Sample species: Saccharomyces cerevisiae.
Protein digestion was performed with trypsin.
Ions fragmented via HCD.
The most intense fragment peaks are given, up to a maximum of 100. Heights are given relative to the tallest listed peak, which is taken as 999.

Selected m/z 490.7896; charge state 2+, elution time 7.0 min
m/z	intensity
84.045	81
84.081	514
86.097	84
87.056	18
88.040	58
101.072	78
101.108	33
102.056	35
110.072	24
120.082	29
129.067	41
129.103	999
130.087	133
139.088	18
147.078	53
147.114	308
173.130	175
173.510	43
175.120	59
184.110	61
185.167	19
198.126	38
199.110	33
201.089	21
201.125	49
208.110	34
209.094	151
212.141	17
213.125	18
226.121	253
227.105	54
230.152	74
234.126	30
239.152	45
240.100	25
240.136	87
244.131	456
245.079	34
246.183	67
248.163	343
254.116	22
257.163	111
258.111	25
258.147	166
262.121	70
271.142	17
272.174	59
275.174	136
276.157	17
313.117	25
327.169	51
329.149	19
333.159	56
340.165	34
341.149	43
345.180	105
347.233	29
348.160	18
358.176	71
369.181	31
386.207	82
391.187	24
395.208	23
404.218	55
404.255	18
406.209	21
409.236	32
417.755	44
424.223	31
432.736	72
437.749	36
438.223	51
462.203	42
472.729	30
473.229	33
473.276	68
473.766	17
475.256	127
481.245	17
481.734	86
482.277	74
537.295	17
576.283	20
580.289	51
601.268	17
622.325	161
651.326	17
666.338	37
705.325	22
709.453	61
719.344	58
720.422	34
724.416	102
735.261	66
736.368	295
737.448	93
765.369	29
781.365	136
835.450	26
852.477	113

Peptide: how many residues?
A total of 8 residues.

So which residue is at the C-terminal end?
Q = glutamine.

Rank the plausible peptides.
KQNRPLPQ, 0.90

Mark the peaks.
imm(Q-NH3) at 84.045, imm(K-NH3) at 84.081, imm(L/I) at 86.097, imm(N) at 87.056, imm(Q) at 101.072, a1 at 101.108, y1-H2O at 129.067, y1 at 147.078, y2-H2O at 226.121, y2-NH3 at 227.105, b2-H2O at 239.152, b2-NH3 at 240.136, y2 at 244.131, b2 at 257.163, b7^2 at 417.755, prec-NH3^2 at 482.277, a6 at 709.453, b6-NH3 at 720.422, y6 at 724.416, b6 at 737.448, y7-NH3 at 835.450, y7 at 852.477

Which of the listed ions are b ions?
b2, b6 and b7.

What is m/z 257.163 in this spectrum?
m/z 257.163 is labelled b2, which refers to the first 2 residues (KQ), charge 1+.